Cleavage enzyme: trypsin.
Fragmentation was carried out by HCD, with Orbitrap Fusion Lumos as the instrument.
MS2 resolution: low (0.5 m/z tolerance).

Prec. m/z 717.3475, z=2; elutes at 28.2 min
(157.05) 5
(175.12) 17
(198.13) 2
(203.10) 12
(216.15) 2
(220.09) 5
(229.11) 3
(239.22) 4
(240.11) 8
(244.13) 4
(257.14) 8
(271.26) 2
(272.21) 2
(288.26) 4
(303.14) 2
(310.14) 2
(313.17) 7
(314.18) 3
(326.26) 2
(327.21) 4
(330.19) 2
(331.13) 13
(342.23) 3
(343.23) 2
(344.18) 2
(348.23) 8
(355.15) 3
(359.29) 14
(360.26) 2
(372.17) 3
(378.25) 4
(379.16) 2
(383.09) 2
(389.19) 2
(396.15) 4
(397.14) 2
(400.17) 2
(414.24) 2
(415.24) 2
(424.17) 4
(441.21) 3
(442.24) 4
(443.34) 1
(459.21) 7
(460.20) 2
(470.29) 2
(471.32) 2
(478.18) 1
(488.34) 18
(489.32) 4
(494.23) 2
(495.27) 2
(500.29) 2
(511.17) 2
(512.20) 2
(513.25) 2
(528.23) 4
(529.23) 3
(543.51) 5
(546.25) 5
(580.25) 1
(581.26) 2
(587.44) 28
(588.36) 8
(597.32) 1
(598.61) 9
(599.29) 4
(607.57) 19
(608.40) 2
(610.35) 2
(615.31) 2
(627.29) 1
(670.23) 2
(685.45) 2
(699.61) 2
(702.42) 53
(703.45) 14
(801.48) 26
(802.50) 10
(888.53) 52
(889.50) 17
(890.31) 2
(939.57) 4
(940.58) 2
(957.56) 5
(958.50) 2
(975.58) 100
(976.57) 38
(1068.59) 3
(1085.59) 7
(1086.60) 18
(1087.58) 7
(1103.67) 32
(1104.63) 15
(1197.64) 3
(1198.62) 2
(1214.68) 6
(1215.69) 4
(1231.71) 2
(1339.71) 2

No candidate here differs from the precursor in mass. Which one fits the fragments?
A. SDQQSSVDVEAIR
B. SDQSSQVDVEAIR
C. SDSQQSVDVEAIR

Option: A; peptide: SDQQSSVDVEAIR. Matched b and y ions by option: 15 for A, 11 for B and 11 for C.

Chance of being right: 0.99
Labelled peaks: 157.05 (y1-H2O), 175.12 (y1 or a2), 203.10 (b2), 288.26 (y2), 303.14 (a3), 313.17 (b3-H2O), 331.13 (b3), 342.23 (y3-NH3), 359.29 (y3), 360.26 (y3 isotope), 441.21 (b4-H2O), 442.24 (b4-NH3), 443.34 (b4-NH3 isotope), 459.21 (b4), 460.20 (b4 isotope), 470.29 (y4-H2O), 488.34 (y4), 489.32 (y4 isotope), 528.23 (b5-H2O), 546.25 (b5), 587.44 (y5), 588.36 (y5 isotope), 607.57 (y11-H2O^2+), 702.42 (y6), 703.45 (y6 isotope), 801.48 (y7), 802.50 (y7 isotope), 888.53 (y8), 889.50 (y8 isotope), 957.56 (y9-H2O), 975.58 (y9), 976.57 (y9 isotope), 1085.59 (y10-H2O), 1086.60 (y10-NH3), 1087.58 (y10-NH3 isotope), 1103.67 (y10), 1104.63 (y10 isotope), 1214.68 (y11-NH3), 1215.69 (y11-NH3 isotope)